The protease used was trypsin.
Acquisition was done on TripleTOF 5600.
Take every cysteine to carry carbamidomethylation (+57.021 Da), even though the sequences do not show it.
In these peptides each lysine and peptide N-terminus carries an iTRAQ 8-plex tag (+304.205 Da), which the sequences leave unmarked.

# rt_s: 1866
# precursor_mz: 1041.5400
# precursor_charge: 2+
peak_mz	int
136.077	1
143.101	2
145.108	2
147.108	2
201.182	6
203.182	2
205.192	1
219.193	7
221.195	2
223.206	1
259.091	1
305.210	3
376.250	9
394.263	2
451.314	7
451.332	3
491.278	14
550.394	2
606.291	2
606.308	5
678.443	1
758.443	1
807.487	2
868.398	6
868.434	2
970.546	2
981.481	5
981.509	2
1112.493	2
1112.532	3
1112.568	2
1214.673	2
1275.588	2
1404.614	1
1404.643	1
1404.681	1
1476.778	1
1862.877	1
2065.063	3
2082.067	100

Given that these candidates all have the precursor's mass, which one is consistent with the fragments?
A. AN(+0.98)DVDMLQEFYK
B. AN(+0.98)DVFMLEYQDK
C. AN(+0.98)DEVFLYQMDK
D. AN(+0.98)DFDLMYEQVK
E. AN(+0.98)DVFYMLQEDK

Choose D, AN(+0.98)DFDLMYEQVK. Compare the matched b and y ions: 5 for A, 5 for B, 6 for C, 15 for D and 5 for E.

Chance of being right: 99%
Matched peaks:
precursor 2082.067
b2 491.278
b1 376.250
y1 451.314
b5 868.398
b6 981.481
b3 606.308
intact tag 305.210
b7 1112.532
y2 550.394
y7 1214.673
y5 970.546
y4 807.487
b8 1275.588
b9 1404.643
y9 1476.778
y3 678.443
immonium Y 136.077